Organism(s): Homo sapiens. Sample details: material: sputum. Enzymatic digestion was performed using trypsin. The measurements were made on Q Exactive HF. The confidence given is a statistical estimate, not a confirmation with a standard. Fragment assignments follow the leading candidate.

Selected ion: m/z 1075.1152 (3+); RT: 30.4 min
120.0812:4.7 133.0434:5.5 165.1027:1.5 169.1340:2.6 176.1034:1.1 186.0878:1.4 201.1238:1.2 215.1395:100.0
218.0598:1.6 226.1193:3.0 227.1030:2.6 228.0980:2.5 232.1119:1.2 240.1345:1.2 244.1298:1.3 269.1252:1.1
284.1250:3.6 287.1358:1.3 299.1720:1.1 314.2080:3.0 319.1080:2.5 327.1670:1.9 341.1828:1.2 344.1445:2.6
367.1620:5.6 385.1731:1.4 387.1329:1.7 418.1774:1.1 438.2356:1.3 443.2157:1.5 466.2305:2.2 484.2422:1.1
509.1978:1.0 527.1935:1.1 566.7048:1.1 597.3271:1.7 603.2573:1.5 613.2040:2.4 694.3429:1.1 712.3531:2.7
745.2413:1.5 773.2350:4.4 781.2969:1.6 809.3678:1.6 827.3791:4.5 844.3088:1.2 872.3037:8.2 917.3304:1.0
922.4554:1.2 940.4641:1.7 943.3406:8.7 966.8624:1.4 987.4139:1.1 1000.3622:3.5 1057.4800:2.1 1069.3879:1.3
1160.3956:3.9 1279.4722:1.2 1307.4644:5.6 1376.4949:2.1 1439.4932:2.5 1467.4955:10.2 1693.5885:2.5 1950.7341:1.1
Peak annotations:
215.1395 y2
314.2080 y3
613.2040 b5
773.2350 b6
872.3037 b7
943.3406 b8
1000.3622 b9
1160.3956 b10
1307.4644 b11
1467.4955 b12
1693.5885 b14
1950.7341 b17
917.3304 b16-H2O++
966.8624 b17-H2O++
745.2413 a6
844.3088 a7
1279.4722 a11
1439.4932 a12
186.0878 internal-GQ
201.1238 internal-TV
218.0598 internal-GC(cam)
227.1030 internal-PE
269.1252 internal-GQT-H2O
284.1250 internal-PEG
287.1358 internal-GQT
299.1720 internal-IGQ
319.1080 internal-TGC(cam)
344.1445 internal-LDD
385.1731 internal-PEGT
387.1329 internal-C(cam)PE
418.1774 internal-TGC(cam)V
443.2157 internal-VLDD
484.2422 internal-PEGTV
597.3271 internal-PEGTVL
120.0812 F immonium
133.0434 C(cam) immonium
Top candidate: AC(cam)EDHC(cam)VAGC(cam)FC(cam)PEGTVLDDIGQTGC(cam)VPV (fairly confident, 90%)
PTMs: carbamidomethylation on C2, carbamidomethylation on C6, carbamidomethylation on C10, carbamidomethylation on C12 and carbamidomethylation on C26; Chemical formula: C131H203N37O48S5; Monoisotopic mass: 3222.3185 Da; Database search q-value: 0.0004; Source protein: Mucin-5AC (MUC5AC, P98088); Position in protein: 363-391; Species: Homo sapiens; Observed mass: 3222.324 Da; Peptide ends: one end was not made by the enzyme